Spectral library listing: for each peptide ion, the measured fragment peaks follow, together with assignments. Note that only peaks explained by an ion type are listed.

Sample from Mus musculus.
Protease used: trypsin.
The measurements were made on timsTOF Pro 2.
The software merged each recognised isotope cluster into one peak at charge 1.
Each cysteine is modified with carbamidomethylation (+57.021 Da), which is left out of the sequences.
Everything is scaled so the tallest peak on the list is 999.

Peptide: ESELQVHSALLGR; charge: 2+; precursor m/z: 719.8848
346.120  10 "b3"
459.206  18 "b4"
529.346  11 "y5"
587.264  11 "b5"
616.374  44 "y6"
686.332  18 "b6"
753.432  113 "y7"
823.394  25 "b7"
852.504  65 "y8"
980.560  26 "y9"
1093.645  31 "y10"
1222.689  23 "y11"
1309.715  24 "y12"
1438.761  999 "precursor"
Match confidence: firm, 99%